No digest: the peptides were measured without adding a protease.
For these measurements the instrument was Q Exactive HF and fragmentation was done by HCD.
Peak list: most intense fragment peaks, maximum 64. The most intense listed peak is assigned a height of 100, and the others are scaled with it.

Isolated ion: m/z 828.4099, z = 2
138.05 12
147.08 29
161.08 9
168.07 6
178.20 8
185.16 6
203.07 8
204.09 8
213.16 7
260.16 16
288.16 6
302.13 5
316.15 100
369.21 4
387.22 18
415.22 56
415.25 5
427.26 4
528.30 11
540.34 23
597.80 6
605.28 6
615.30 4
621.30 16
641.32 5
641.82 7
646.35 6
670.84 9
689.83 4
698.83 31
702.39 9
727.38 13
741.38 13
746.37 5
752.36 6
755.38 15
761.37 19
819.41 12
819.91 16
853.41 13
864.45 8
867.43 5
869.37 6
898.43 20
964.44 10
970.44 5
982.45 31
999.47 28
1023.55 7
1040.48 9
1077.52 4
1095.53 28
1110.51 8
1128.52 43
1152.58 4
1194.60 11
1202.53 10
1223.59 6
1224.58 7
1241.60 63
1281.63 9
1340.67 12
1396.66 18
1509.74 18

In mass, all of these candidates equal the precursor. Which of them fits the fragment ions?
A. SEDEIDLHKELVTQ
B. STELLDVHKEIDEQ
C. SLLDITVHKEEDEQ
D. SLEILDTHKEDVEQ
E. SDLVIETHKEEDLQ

E; SDLVIETHKEEDLQ.

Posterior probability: 99%
Peak annotations:
- b3, 316.15
- y10, 1241.60
- b4, 415.22
- y9, 1128.52
- b12++, 698.83
- y8-NH3, 982.45
- y1, 147.08
- y8, 999.47
- y7, 898.43
- y6, 761.37
- a4, 387.22
- b13, 1509.74
- b12, 1396.66
- y2, 260.16
- prec-H2O++ isotope, 819.91
- y10++, 621.30
- b13++, 755.38
- y12++, 727.38
- y11, 1340.67
- prec-H2O++, 819.41
- b5, 528.30
- y11++, 670.84
- b11, 1281.63
- b2, 203.07
- y9-H2O, 1110.51
- b11++ isotope, 641.82
- b9, 1023.55
- internal-LV, 213.16
- y10-NH3, 1224.58
- y10-H2O, 1223.59
- a3, 288.16
- internal-LV-CO, 185.16
- b11++, 641.32
- b13-H2O++, 746.37
- b12-H2O++, 689.83
- b10, 1152.58